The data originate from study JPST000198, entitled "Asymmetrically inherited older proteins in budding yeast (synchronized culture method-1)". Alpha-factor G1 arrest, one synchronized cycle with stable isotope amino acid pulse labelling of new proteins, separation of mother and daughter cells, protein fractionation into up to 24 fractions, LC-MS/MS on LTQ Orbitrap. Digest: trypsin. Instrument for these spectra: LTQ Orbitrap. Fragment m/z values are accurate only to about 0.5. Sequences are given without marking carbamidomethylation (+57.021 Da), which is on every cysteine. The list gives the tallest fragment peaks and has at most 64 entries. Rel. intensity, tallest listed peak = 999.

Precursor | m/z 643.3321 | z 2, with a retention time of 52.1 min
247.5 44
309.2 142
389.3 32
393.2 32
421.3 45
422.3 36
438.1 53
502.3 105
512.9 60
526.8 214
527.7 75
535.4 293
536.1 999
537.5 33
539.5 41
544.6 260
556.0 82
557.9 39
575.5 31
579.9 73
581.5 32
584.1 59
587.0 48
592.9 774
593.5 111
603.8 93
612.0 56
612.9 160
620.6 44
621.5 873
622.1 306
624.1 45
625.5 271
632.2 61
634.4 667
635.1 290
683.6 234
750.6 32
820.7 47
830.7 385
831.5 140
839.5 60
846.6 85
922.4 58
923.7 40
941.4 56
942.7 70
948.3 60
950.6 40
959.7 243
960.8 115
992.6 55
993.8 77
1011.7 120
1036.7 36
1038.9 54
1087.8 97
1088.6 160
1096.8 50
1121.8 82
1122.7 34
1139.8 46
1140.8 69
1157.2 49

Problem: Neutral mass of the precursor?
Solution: 1284.650 Da. Working: subtract the proton mass 1.00728 from the m/z, then multiply by 2.

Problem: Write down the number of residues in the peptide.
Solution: 10 residues in total.

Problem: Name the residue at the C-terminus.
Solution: Lysine, i.e. K.

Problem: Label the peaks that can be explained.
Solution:
* 683.6 = y5
* 830.7 = y6 +F
* 959.7 = y7 +E
* 1087.8 = y8 +Q
* 544.6 = y8++
* 592.9 = y9++ +P
* 750.6 = b6
* 1011.7 = b8 +NF
* 1139.8 = b9 +K
* 942.7 = y7-NH3
* 846.6 = b7-H2O
* 993.8 = b8-H2O
* 1121.8 = b9-H2O
* 575.5 = a5
* 634.4 = parent-H2O++
* 831.5 = y6 isotope
* 960.8 = y7 isotope

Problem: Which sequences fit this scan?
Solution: TPQEFFNFKK
Certainty: almost certain

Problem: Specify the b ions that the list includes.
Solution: b6, b8 and b9.